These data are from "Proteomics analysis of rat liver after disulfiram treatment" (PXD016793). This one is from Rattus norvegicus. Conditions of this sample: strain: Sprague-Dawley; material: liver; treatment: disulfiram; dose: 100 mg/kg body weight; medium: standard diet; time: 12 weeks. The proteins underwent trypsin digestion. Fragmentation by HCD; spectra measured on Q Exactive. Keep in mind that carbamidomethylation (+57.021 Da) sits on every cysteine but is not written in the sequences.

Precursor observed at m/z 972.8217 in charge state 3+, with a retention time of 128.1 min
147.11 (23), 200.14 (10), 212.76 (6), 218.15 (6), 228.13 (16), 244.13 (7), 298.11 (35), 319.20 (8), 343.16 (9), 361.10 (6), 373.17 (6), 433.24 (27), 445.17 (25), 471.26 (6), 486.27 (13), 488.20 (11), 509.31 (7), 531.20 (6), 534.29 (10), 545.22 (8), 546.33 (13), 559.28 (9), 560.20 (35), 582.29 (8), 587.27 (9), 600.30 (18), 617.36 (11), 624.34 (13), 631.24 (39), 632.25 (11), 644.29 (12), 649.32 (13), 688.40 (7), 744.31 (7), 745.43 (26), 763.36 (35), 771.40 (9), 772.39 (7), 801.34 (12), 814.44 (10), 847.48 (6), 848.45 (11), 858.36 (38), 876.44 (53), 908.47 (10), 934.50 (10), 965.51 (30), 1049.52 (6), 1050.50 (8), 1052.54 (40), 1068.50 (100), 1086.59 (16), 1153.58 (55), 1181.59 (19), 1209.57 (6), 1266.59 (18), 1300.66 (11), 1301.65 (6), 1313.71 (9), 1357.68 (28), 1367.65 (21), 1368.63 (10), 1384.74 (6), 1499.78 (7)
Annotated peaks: 847.48 is y(8); 934.50 is y(9); 1049.52 is y(10); 1209.57 is y(11); 1266.59 is y(12); 1367.65 is y(13)
ID: [-17.0265]-QVVSHLHDKYVFITGCDSGFGNLLAR
Certainty: tentative
Observed mass: 2915.443 Da